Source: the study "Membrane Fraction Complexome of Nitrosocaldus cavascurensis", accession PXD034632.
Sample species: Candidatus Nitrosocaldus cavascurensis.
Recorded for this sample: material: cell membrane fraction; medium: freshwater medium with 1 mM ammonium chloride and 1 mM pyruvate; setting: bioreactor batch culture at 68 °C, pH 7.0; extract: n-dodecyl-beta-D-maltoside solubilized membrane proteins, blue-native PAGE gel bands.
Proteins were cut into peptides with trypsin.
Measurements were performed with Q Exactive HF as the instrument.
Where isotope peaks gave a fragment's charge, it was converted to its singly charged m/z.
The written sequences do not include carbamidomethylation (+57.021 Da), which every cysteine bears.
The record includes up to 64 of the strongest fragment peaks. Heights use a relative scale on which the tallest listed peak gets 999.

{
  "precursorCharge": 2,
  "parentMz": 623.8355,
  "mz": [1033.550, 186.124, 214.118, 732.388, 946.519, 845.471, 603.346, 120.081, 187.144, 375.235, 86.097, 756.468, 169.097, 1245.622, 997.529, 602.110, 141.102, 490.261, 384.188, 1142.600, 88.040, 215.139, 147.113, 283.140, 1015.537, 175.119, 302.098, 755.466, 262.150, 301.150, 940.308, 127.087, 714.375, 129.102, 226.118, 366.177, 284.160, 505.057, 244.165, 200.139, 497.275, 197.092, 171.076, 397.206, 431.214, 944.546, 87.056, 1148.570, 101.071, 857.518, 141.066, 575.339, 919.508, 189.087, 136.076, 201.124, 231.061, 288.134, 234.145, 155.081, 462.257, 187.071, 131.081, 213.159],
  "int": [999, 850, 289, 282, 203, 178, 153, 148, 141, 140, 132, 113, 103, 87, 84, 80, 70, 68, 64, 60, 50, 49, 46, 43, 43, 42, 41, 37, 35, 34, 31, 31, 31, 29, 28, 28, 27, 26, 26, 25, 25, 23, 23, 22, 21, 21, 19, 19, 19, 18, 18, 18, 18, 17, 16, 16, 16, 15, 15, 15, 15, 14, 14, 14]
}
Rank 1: NVSTIEIDISR
Match probability: 99%
Molecular formula: C52H91N15O20 | Monoisotopic mass: 1245.6565 Da | Precursor error: -0.0 ppm | Explained intensity: 74% | Cleavages seen: 9 of 10 | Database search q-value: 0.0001 | Neutral mass: 1245.656 Da
Annotated peaks:
  175.119 y1
  262.150 y2
  375.235 y3
  490.261 y4
  603.346 y5
  732.388 y6
  845.471 y7
  946.519 y8
  1033.550 y9
  214.118 b2
  301.150 b3
  714.375 y6-H2O
  1015.537 y9-H2O
  197.092 b2-NH3
  283.140 b3-H2O
  384.188 b4-H2O
  497.275 b5-H2O
  87.056 a1
  186.124 a2
  171.076 internal ST-H2O
  187.144 internal TI-CO
  189.087 internal ST
  201.124 internal IS
  215.139 internal TI
  431.214 internal STIE
  86.097 imm. L/I
  88.040 imm. D